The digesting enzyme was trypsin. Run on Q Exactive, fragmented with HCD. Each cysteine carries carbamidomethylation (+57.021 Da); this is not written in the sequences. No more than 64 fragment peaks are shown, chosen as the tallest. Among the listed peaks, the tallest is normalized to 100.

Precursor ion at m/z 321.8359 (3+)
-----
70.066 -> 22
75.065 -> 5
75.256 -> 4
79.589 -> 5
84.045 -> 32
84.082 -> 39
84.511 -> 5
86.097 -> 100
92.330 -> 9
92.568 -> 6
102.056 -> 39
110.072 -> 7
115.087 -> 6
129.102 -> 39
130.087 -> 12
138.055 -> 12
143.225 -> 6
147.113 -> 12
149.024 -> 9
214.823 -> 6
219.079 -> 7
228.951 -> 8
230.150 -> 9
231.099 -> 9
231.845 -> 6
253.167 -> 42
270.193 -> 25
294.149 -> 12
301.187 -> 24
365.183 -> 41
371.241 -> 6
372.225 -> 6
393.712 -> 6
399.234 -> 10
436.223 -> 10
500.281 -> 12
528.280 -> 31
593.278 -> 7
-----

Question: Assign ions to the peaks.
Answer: 147.11 (y(1) +K), 294.15 (y(2) +M[Oxidation]), 365.18 (y(3) +A), 436.22 (y(4) +A), 270.19 (b(2) +LR), 399.23 (b(3) +E), 528.28 (b(4) +E), 129.10 (y(1)-H2O), 130.09 (y(1)-NH3), 230.15 (y(2)-CH4SO), 301.19 (y(3)-CH4SO), 372.23 (y(4)-CH4SO), 253.17 (b(2)-NH3), 371.24 (a(3)), 500.28 (a(4)), 219.08 (internal-AM[Oxidation]), 84.05 (imm E-H2O), 84.08 (imm K-NH3), 86.10 (imm L/I), 102.06 (imm E)

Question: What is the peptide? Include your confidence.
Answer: LREEAAM[Oxidation]K (99%)

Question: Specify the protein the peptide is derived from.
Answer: Protein FAM162A (Fam162a, Q9D6U8), residues 144 to 151.

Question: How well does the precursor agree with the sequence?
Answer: Error in ppm: +0.4 (calculated m/z 321.8358).